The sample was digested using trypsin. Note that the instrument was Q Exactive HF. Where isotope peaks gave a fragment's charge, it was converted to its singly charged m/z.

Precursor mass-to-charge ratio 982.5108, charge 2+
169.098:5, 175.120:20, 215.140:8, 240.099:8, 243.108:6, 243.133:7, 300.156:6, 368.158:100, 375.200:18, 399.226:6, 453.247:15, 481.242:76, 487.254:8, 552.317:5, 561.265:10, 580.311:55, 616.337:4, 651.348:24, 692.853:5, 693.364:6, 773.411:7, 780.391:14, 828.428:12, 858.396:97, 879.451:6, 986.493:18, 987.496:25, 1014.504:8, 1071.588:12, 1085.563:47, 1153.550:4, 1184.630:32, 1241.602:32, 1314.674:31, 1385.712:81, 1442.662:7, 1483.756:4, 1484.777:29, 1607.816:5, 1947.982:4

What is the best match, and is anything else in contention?
(pyro)-QQQLVAEVVKPAEADAER
Posterior probability: 99%

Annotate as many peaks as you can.
b3 at 368.158 | y8 at 858.396 | b4 at 481.242 | b5 at 580.311 | y10 at 1085.563 | y11 at 1184.630 | b6 at 651.348 | y1 at 175.120 | y9 at 986.493 | y3 at 375.200 | a4 at 453.247 | b7 at 780.391 | y5 at 561.265 | b2 at 240.099 | internal-VAEV at 399.226 | internal-VAE at 300.156 | a5 at 552.317 | internal-PA at 169.098 | y13^2 at 692.853

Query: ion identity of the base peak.
m/z 368.158 = b3; the first 3 residues (QQQ), charge 1+.

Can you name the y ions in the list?
y1, y3, y5, y8, y9, y10, y11 and y13.